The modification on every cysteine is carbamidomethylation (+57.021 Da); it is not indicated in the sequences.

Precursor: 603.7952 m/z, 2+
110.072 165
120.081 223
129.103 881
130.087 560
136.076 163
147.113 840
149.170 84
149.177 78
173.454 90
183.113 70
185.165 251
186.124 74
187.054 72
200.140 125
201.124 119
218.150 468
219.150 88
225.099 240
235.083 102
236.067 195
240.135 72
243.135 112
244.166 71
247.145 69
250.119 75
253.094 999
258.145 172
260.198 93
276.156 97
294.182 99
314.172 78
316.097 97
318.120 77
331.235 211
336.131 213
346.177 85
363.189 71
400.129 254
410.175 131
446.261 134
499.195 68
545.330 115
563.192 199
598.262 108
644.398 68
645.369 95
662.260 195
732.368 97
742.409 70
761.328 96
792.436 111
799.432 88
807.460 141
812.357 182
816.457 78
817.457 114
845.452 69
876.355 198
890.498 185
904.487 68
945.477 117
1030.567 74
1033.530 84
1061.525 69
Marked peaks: Imm-H at 110.07, y1-18 at 129.10, y1-17 at 130.09, Imm-Y at 136.08, y1 at 147.11, y2-18 at 200.14, y2-17 at 201.12, y2 at 218.15, a2 at 225.10, b2-18 at 235.08, b2 at 253.09, internal VVD at 314.17, y3 at 331.24, b3-64 at 336.13, b3 at 400.13, internal M(ox)YV at 410.18, y4 at 446.26, b4-64 at 499.20, y5 at 545.33, b4 at 563.19, b5-64 at 598.26, y6 at 644.40, b5 at 662.26, b6 at 761.33, y7 at 807.46, b7-64 at 812.36, b7 at 876.36, y8-64 at 890.50
Top candidate: DHM(ox)YVVDIAK - high, 99%
Modified residues: oxidation on M3
Precursor mass error: +0.7 ppm
Matched intensity: 67%
Source protein: Peptidase T (pepT, P58794)
Protein's organism: Fusobacterium nucleatum
Precursor neutral mass: 1205.576 Da
Order not fixed by the main ion series: D1-H2

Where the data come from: The sample originates from Fusobacterium nucleatum subsp. nucleatum ATCC 23726. Recorded for this sample: strain: ATCC 23726; material: cells; genome: NZ_CP028109.1. The protein sample was treated with trypsin for digestion. Mass spectrometer: Orbitrap Fusion. Fragmentation method: HCD.